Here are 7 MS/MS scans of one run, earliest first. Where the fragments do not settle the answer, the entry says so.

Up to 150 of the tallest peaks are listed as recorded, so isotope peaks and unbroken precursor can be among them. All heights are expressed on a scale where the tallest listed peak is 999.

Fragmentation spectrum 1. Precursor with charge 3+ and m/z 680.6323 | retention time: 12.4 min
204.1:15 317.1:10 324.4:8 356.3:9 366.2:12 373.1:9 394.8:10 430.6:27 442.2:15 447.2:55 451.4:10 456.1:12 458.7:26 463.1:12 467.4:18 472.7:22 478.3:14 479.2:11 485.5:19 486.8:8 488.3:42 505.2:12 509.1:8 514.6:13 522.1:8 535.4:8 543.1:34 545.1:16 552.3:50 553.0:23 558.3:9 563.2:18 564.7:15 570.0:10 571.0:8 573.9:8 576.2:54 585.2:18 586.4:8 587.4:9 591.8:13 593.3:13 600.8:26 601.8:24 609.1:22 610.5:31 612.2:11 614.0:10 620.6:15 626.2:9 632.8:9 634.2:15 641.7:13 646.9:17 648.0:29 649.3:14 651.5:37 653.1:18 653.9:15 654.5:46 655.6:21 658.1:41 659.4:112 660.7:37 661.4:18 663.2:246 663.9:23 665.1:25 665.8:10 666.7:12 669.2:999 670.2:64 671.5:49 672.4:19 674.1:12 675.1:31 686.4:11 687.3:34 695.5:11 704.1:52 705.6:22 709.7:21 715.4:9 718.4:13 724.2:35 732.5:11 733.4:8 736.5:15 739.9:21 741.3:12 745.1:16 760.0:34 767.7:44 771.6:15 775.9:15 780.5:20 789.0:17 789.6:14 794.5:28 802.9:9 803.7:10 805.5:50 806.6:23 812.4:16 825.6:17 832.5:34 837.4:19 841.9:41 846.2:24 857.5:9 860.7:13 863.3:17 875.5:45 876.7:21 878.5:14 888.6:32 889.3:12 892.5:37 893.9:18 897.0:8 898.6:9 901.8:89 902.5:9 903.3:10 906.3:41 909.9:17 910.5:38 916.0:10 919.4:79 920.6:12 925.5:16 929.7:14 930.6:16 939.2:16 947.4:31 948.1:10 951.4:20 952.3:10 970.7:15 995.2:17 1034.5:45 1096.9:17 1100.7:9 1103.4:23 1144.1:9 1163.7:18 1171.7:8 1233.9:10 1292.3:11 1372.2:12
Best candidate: QTEFKNEEN[Deamidated]NTQENEGK (about even, 50%); alternatively QTEFKNEENN[Deamidated]TQENEGK (less likely, 35%); alternatively QTEFKN[Deamidated]EENNTQENEGK (less likely, 10%)
Matched peaks for the leading candidate: [(447.2, "y4+"), (576.2, "y5+"), (805.5, "y7+"), (919.4, "y8+"), (1034.5, "y9+"), (767.7, "y13++"), (669.2, "b11++"), (687.3, "y6-NH3+"), (488.3, "b4-H2O+"), (1103.4, "b9-H2O+"), (659.4, "b11-H2O++"), (806.6, "y7+ M+1")]

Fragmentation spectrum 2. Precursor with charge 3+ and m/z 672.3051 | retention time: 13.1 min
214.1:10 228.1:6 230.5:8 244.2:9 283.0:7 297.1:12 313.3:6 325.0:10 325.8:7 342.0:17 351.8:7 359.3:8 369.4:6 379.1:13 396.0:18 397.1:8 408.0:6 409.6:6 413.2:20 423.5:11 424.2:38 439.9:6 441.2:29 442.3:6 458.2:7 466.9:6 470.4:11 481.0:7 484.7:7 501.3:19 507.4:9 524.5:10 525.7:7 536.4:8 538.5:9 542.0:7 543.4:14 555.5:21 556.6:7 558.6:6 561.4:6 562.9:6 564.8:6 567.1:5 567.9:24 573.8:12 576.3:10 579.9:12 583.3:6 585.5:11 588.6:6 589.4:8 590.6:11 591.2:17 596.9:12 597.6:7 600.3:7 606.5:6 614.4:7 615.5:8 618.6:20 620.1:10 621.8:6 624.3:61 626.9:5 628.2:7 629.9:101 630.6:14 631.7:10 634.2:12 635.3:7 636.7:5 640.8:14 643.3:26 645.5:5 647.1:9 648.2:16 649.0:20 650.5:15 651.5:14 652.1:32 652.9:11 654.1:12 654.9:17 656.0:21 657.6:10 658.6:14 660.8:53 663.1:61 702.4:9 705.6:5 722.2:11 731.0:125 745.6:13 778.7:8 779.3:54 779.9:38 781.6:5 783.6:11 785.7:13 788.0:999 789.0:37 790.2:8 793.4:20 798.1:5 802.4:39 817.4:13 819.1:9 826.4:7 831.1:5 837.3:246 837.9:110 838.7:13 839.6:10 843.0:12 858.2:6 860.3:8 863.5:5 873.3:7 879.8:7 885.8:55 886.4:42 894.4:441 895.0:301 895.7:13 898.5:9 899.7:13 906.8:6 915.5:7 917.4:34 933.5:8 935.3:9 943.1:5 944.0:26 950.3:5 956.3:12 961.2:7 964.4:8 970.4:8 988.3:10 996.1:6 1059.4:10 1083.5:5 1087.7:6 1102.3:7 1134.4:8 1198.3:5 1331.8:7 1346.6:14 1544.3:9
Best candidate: AGVNVNNPDSDDDNESKPK (almost certain, 99%)
Chemical formula: C80H127N25O36; Calculated mass: 2013.8876 Da; Share of listed intensity explained: 50%; Stretches of unproven order: A1-G2, N7-D9, S10-K17, P18-K19
Matched peaks: [(567.9, "y10++"), (731.0, "y13++"), (788.0, "y14++"), (837.3, "y15++"), (894.4, "y16++"), (944.0, "y17++"), (629.9, "y17+++"), (555.5, "b6+"), (886.4, "b17++"), (424.2, "b5-NH3+"), (413.2, "a5+"), (556.6, "b6+ M+1")]

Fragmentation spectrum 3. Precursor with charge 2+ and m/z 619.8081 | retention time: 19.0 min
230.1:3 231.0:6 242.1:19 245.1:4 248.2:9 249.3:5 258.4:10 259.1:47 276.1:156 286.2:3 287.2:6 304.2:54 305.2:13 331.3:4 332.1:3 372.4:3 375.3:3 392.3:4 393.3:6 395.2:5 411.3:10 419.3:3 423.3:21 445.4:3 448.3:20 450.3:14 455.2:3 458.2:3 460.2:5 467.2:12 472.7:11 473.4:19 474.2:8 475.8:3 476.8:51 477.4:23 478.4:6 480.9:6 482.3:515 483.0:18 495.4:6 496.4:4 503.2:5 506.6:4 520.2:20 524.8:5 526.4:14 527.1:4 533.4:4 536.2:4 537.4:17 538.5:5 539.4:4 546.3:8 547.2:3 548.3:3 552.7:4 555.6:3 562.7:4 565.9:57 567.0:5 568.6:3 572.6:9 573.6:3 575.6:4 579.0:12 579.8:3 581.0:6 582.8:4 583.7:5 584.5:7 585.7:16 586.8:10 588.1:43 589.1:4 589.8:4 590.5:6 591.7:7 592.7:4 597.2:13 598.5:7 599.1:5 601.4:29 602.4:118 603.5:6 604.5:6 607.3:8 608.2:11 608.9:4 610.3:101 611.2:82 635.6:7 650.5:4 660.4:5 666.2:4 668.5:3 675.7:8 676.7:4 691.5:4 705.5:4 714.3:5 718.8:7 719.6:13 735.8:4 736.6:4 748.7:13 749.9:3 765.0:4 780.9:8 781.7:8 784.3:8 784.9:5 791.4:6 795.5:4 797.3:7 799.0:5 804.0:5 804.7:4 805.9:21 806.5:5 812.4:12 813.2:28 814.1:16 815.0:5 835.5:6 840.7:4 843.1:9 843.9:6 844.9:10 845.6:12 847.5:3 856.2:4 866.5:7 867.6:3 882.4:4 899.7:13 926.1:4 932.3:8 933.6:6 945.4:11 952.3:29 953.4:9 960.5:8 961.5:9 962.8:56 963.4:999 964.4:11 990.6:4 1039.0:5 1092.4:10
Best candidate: FQPM[Oxidation]TGITAEK (about even, 40%)
Matched peaks: [(963.4, "y9+"), (482.3, "y9++"), (601.4, "y6-NH3+"), (276.1, "y2+ or b2+"), (964.4, "y9+ M+1")]

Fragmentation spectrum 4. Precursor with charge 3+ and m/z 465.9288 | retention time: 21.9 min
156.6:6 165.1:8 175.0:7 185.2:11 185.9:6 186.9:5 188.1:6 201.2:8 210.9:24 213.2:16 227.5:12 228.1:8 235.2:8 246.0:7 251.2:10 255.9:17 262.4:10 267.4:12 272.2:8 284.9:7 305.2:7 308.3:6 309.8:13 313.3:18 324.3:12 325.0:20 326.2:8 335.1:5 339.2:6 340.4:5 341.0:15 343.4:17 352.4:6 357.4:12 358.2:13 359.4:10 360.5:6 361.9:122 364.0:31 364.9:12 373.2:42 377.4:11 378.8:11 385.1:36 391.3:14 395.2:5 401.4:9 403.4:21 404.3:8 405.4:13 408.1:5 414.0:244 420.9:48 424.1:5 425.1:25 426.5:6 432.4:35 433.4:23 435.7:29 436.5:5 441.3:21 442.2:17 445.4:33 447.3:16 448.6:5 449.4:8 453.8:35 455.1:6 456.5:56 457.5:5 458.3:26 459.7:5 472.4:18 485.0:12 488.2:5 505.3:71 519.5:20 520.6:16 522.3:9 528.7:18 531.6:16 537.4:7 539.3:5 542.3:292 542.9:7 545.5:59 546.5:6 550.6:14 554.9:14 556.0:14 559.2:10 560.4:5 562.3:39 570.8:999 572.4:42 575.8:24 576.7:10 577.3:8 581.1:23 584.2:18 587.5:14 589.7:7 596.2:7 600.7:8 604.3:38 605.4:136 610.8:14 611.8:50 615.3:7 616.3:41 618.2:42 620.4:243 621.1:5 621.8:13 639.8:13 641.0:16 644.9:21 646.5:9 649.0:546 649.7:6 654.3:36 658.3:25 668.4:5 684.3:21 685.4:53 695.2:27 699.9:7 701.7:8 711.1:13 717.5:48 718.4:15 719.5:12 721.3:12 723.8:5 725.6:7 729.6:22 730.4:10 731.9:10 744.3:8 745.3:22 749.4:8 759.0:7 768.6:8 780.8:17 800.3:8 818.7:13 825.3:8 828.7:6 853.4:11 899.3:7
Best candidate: VGVGPNREDLAIR (almost certain, 99%)
Chemical formula: C59H102N20O19; Calculated mass: 1394.7630 Da; Share of listed intensity explained: 51%; Stretches of unproven order: P5-R13
Matched peaks: [(542.3, "y9++"), (361.9, "y9+++"), (570.8, "y10++"), (620.4, "y11++"), (414.0, "y11+++"), (649.0, "y12++")]

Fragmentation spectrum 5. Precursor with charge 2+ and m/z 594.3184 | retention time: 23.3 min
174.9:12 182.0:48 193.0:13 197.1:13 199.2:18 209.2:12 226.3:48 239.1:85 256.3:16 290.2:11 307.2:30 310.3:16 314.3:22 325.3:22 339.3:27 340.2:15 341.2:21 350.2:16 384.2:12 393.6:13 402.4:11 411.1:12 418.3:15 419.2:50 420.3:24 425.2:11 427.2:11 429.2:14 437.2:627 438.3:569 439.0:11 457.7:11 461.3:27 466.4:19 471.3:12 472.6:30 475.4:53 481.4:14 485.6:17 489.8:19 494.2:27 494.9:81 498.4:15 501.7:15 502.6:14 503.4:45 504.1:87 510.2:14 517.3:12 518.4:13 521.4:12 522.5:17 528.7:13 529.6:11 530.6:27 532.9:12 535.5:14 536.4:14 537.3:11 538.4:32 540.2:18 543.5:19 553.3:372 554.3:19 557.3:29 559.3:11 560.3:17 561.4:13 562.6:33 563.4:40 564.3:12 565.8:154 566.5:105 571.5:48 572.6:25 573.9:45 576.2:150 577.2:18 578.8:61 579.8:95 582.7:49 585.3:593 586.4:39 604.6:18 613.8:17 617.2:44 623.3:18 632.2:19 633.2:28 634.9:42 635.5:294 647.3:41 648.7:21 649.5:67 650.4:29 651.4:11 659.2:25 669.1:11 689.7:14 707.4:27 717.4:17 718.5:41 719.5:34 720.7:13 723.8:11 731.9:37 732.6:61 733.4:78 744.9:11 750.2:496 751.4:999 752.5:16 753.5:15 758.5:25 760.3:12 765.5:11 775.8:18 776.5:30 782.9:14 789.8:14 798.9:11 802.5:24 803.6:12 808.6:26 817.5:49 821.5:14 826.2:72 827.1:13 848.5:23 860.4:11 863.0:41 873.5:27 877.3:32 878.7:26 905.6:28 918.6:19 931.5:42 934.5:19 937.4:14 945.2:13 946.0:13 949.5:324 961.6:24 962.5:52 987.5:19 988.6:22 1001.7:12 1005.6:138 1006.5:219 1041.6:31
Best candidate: KPVIDPTPTGY (almost certain, 99%)
Chemical formula: C55H86N12O17; Calculated mass: 1186.6234 Da; Share of listed intensity explained: 51%; Stretches of unproven order: K1-P2, P6-T7
Matched peaks: [(182.0, "y1+"), (239.1, "y2+"), (437.2, "y4+"), (750.2, "y7+"), (962.5, "y9+"), (325.3, "b3+"), (553.3, "b5+"), (751.4, "b7+"), (848.5, "b8+"), (949.5, "b9+"), (1006.5, "b10+"), (504.1, "b10++"), (419.2, "y4-H2O+"), (1041.6, "y10-H2O+"), (307.2, "b3-H2O+"), (733.4, "b7-H2O+"), (931.5, "b9-H2O+"), (988.6, "b10-H2O+"), (494.9, "b10-H2O++"), (585.3, "precursor-H2O++"), (554.3, "b5+ M+1"), (752.5, "b7+ M+1")]

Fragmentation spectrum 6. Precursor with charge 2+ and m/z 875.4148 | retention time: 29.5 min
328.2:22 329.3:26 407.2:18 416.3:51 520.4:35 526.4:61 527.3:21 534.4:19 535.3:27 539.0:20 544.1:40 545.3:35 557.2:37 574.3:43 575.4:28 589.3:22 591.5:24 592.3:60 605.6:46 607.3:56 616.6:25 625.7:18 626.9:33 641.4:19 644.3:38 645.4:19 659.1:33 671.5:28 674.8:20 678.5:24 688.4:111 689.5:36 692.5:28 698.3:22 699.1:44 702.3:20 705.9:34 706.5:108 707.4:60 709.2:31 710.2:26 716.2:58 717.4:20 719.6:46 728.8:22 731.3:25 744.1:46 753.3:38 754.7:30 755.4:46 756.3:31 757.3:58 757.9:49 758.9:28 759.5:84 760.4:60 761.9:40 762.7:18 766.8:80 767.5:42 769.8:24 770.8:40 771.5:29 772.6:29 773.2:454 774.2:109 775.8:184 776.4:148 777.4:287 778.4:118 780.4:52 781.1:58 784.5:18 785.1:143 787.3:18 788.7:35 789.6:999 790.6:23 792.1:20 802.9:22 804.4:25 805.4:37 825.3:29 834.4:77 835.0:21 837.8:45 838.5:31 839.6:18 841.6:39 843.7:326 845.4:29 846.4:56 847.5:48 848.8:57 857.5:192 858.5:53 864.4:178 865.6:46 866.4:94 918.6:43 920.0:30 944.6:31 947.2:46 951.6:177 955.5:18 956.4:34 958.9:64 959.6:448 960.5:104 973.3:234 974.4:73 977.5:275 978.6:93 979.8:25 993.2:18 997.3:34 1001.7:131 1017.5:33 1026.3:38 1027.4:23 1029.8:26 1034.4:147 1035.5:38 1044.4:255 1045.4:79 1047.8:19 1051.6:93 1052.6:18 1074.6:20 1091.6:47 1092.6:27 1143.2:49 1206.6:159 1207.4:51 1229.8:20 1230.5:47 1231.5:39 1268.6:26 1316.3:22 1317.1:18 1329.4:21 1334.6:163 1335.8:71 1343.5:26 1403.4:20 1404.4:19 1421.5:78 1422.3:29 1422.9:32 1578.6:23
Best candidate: TAPHLSVASIGGDQSM[Oxidation]Y (almost certain, 99%)
Chemical formula: C74H116N20O27S; Calculated mass: 1748.8039 Da; Share of listed intensity explained: 53%; Stretches of unproven order: T1-A2, P3-H4, S15-M16
Matched peaks: [(544.1, "y4+"), (659.1, "y5+"), (716.2, "y6+"), (773.2, "y7+"), (973.3, "y9+"), (1044.4, "y10+"), (1230.5, "y12+"), (1343.5, "y13+"), (789.6, "y15++"), (607.3, "b6+"), (706.5, "b7+"), (777.4, "b8+"), (864.4, "b9+"), (977.5, "b10+"), (1034.4, "b11+"), (1091.6, "b12+"), (1206.6, "b13+"), (1334.6, "b14+"), (785.1, "b16++"), (589.3, "b6-H2O+"), (688.4, "b7-H2O+"), (846.4, "b9-H2O+"), (959.6, "b10-H2O+"), (866.4, "precursor-H2O++"), (689.5, "b7-H2O+ M+1"), (707.4, "b7+ M+1"), (717.4, "y6+ M+1"), (774.2, "y7+ M+1"), (778.4, "b8+ M+1"), (865.6, "b9+ M+1"), (960.5, "b10-H2O+ M+1"), (974.4, "y9+ M+1"), (978.6, "b10+ M+1"), (1035.5, "b11+ M+1"), (1045.4, "y10+ M+1"), (1092.6, "b12+ M+1"), (1207.4, "b13+ M+1"), (1231.5, "y12+ M+1"), (1335.8, "b14+ M+1")]

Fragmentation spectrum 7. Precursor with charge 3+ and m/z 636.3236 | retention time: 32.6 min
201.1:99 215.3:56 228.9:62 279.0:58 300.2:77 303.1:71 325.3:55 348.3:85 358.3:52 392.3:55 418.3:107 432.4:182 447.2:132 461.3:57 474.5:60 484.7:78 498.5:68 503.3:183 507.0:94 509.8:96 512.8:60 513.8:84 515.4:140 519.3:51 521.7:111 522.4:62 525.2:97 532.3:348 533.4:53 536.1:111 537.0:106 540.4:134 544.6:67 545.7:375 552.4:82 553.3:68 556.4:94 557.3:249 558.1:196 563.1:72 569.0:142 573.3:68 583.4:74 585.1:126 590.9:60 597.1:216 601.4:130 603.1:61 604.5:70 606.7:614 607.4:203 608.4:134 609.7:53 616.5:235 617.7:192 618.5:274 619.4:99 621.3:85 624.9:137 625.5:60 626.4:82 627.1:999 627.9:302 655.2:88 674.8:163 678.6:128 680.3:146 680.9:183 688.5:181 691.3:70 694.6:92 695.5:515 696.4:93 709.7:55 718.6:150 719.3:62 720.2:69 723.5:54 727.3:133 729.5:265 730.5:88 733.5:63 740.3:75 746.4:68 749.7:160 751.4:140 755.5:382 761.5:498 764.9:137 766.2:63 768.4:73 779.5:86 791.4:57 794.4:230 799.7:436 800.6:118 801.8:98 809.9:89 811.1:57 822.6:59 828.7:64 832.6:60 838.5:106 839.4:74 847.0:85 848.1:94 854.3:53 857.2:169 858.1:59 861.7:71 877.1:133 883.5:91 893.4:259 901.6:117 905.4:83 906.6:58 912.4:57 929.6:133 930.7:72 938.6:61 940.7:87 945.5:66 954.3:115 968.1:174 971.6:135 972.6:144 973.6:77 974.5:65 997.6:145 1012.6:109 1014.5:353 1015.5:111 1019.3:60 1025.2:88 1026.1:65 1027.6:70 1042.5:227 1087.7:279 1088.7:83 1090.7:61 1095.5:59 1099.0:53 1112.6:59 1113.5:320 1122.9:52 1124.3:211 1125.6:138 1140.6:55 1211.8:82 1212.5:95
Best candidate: ITNGALEN[Deamidated]SIVVYNENR (more likely than not, 80%); alternatively ITN[Deamidated]GALENSIVVYNENR (less likely, 15%)
Matched peaks for the leading candidate: [(418.3, "y3+"), (532.3, "y4+"), (695.5, "y5+"), (348.3, "y5++"), (794.4, "y6+"), (893.4, "y7+"), (761.5, "y13++"), (847.0, "y15++"), (1014.5, "b10+"), (1113.5, "b11+"), (557.3, "b11++"), (1212.5, "b12+"), (606.7, "b12++"), (688.5, "b13++"), (809.9, "b15++"), (533.4, "y4+ M+1"), (696.4, "y5+ M+1"), (1015.5, "b10+ M+1")]

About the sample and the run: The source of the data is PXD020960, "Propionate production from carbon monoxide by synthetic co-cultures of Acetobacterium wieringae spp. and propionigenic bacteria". Organisms in this study: Acetobacterium wieringae and Anaerotignum neopropionicum DSM 3847. The sample: strain: Acetobacterium wieringae strain JM + Anaerotignum neopropionicum DSM 3847; material: cell pellet; treatment: carbon monoxide with 20 mM acetate; medium: basal medium with 1 mM formate, 0.1 g/L yeast extract, 20 mM acetate, CO/N2/CO2 (50:30:20) headspace; time: day 15; extract: SDS lysate, in-gel trypsin digest; fraction: gel slice 2. Proteins were digested with trypsin. MS2 spectra: CID, acquired on LTQ Orbitrap. Fragments were measured at unit resolution, so match them within 0.5 m/z.